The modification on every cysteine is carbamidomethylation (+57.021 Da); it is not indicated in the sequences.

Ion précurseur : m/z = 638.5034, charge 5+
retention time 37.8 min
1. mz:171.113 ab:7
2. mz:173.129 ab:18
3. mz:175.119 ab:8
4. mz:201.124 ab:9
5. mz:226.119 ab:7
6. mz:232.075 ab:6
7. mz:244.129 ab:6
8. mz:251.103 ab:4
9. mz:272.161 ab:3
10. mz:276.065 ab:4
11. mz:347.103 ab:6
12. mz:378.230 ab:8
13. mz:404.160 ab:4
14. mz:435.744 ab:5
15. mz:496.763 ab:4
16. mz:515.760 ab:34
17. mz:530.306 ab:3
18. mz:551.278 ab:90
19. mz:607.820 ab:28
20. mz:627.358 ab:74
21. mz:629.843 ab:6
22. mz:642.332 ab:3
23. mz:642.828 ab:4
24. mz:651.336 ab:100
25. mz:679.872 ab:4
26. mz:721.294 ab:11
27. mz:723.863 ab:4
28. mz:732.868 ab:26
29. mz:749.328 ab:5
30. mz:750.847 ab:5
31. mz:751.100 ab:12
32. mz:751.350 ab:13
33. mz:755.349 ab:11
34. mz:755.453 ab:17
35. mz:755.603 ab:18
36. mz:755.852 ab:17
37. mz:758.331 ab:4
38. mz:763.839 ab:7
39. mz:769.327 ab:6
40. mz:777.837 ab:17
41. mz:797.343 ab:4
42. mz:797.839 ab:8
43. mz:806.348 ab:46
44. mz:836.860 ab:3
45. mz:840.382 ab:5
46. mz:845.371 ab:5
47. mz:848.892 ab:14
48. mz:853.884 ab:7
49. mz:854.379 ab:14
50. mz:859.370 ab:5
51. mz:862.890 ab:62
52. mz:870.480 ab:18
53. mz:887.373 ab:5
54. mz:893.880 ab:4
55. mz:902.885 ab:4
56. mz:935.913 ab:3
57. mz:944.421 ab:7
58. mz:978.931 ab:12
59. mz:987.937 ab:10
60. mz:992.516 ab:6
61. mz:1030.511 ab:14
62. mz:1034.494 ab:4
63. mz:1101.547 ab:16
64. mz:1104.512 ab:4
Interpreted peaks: 175.119 (y_1), 530.306 (y_4), 627.358 (y_5), 755.453 (y_6), 378.230 (y_6^2+), 870.480 (y_7), 435.744 (y_7^2+), 1030.511 (y_8), 515.760 (y_8^2+), 1101.547 (y_9), 551.278 (y_9^2+), 607.820 (y_10^2+), 651.336 (y_11^2+), 732.868 (y_12^2+), 171.113 (b_2), 758.331 (b_7), 887.373 (b_8), 749.328 (b_13^2+), 806.348 (b_14^2+), 862.890 (b_15^2+), 944.421 (b_16^2+), 987.937 (b_17^2+), 642.332 (y_11-H2O^2+), 642.828 (y_11-NH3^2+), 723.863 (y_12-H2O^2+), 797.343 (b_14-H2O^2+), 797.839 (b_14-NH3^2+), 853.884 (b_15-H2O^2+), 854.379 (b_15-NH3^2+), 935.913 (b_16-NH3^2+), 978.931 (b_17-H2O^2+), 173.129 (int SI-CO), 201.124 (int SI), 226.119 (int PQ), 232.075 (int AC), 244.129 (int DK), 251.103 (int YS), 272.161 (int SIA), 276.065 (int CD), 347.103 (int ACD), 404.160 (int CDK)
Matches:
1) GIGDMFHEKHESENLYSIACDKPQQVR - confident, 99%
PTMs: only the fixed ones
Calculated monoisotopic mass: 3187.4815 Da
Precursor mass error: -0.3 ppm
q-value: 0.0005
Protein match: Collagen alpha-2(VI) chain (COL6A2, P12110)
Peptide ends: one end was not made by the enzyme

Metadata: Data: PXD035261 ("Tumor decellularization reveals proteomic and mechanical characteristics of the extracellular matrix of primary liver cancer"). Source species: Homo sapiens. Proteolysis was carried out with trypsin. Fragmentation: HCD; instrument: Orbitrap Fusion Lumos.